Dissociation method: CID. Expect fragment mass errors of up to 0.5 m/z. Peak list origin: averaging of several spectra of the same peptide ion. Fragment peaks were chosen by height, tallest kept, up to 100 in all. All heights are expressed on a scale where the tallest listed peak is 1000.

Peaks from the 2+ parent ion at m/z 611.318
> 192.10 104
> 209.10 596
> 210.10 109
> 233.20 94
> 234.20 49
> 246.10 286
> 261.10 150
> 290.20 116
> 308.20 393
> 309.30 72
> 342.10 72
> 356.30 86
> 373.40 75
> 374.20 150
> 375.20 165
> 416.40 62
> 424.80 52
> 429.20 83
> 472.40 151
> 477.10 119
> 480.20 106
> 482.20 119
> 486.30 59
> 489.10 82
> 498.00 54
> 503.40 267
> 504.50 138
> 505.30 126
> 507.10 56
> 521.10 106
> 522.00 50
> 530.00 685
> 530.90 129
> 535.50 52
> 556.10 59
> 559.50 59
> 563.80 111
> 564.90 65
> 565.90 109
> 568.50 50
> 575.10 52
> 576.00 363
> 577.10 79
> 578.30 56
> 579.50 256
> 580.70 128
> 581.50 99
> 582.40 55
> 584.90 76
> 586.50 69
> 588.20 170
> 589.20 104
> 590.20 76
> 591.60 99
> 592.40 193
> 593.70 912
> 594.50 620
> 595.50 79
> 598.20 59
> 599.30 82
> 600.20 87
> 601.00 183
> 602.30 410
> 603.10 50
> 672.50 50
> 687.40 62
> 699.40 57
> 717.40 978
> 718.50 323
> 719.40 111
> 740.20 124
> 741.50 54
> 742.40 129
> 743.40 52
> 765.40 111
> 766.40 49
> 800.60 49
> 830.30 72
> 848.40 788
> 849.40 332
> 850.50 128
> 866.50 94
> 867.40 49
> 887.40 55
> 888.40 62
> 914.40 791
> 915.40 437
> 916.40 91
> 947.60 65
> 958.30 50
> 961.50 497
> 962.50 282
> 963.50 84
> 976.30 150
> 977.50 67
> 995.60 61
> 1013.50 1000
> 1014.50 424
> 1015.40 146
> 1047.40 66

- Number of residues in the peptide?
  Residue count: 10.

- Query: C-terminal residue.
  R, arginine.

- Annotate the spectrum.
  246.10 -> y2 +AR, 375.20 -> y3 +E, 503.40 -> y4 +Q, 717.40 -> y6 +TL, 848.40 -> y7 +M, 424.80 -> y7²⁺, 961.50 -> y8 +L, 530.00 -> y9²⁺ +P, 261.10 -> b2 +YP, 374.20 -> b3 +L, 1047.40 -> b9, 486.30 -> y4-NH3, 599.30 -> y5-NH3, 699.40 -> y6-H2O, 588.20 -> b5-H2O, 233.20 -> a2, 602.30 -> precursor-H2O²⁺, 718.50 -> y6 iso1, 849.40 -> y7 iso1, 962.50 -> y8 iso1

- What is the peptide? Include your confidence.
  #1 YPLMTLQEAR | very high, 99%

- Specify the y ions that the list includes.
  y2, y3, y4, y6, y7, y8 and y9.

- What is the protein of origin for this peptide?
  Prophage integrase IntS (intS, P37326), residues 55 to 64.

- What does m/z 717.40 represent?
  The identity of the m/z 717.40 peak is y6: the last 6 residues (TLQEAR), charge 1+.